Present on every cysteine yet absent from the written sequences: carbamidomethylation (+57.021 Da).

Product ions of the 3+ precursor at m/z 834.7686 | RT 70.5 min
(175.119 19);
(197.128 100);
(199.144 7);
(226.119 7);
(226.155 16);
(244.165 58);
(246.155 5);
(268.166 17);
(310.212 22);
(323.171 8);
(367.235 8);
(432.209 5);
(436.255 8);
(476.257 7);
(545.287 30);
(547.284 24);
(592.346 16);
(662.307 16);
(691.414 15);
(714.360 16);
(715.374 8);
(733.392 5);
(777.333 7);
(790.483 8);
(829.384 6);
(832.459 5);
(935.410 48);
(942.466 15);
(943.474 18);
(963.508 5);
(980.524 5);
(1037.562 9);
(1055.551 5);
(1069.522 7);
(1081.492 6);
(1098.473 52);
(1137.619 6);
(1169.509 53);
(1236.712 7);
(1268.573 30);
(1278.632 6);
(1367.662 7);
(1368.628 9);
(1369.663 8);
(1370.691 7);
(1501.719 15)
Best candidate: GIPVIATNHVMAENILDHTTMPK (strong)
Elemental formula: C109H180N30O33S2
Calculated monoisotopic mass: 2501.2771 Da
Bonds covered: 10 of 22
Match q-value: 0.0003
Precursor neutral mass: 2501.284 Da
Ions assigned: 244.165 [y2]; 476.257 [y4]; 714.360 [y6]; 829.384 [y7]; 942.466 [y8]; 1055.551 [y9]; 1369.663 [y12]; 268.166 [b3]; 367.235 [b4]; 963.508 [b18²⁺]; 226.155 [y2-H2O]; 1037.562 [y9-H2O]; 715.374 [b14-H2O²⁺]; 310.212 [internal IPV]
Probable second peptide in the scan: TSKDLPPQIGVVVAYTGDDAETAR, charge 3, m/z 835.10; its peaks: 175.119 [y1]; 246.155 [y2]; 432.209 [b4]; 547.284 [y5]; 662.307 [y6]; 777.333 [y7]; 935.410 [y9]; 1098.473 [y10]; 1169.509 [y11]; 1268.573 [y12]

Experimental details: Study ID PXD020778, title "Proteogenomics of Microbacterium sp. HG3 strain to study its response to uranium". The specimen is from Microbacterium sp. Sample conditions: strain: HG3. The proteins underwent trypsin digestion. Measured on Q Exactive HF.